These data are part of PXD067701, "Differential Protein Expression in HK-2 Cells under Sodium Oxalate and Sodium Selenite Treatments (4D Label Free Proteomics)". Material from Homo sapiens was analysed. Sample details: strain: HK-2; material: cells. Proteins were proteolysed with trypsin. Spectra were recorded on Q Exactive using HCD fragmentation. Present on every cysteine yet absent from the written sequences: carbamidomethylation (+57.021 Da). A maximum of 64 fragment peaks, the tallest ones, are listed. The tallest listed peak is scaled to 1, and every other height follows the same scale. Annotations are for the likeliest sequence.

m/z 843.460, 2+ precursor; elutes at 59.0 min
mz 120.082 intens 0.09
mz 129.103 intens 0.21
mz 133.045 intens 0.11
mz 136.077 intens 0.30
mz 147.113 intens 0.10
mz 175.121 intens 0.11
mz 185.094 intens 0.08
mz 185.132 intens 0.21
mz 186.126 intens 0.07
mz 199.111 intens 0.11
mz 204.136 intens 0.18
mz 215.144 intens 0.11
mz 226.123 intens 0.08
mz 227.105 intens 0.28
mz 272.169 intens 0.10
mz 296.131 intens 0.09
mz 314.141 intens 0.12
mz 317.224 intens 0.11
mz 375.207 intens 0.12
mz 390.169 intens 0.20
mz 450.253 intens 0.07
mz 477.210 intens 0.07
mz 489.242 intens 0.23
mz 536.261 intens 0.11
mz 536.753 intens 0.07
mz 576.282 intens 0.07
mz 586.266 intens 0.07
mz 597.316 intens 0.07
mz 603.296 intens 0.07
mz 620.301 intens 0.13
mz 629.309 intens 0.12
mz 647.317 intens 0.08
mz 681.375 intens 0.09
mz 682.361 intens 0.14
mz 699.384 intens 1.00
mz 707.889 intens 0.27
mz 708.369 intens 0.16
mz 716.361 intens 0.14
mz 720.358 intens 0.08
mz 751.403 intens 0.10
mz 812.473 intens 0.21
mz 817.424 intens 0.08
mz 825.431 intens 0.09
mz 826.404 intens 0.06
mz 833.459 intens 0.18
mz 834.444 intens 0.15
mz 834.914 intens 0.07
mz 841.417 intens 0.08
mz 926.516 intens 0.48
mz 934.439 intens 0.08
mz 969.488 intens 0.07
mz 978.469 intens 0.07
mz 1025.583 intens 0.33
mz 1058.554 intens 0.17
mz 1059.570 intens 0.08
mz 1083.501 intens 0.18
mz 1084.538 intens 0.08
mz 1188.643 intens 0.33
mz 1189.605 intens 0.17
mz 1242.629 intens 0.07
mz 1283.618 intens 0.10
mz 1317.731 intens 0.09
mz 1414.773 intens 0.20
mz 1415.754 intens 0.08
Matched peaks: 129.10 y1-H2O; 136.08 Y immonium; 147.11 y1; 185.13 b2; 186.13 y2-H2O; 204.14 y2; 375.21 y4; 390.17 PEY internal; 489.24 y5; 682.36 y7-NH3; 699.38 y7; 707.89 y13++; 751.40 y14++; 812.47 y8; 834.44 p-H2O++; 926.52 y9; 1025.58 y10; 1188.64 y11
Potential peptides:
1. LASPEYVNLPINGNGK, secure
Mods: none
Molecular formula: C75H120N20O24
Theoretical neutral mass: 1684.8784 Da
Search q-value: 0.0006
From protein: Glutathione S-transferase P (GSTP1, P09211)
Protein positions: 194-209
Protein's organism: Homo sapiens
Precursor neutral mass: 1684.905 Da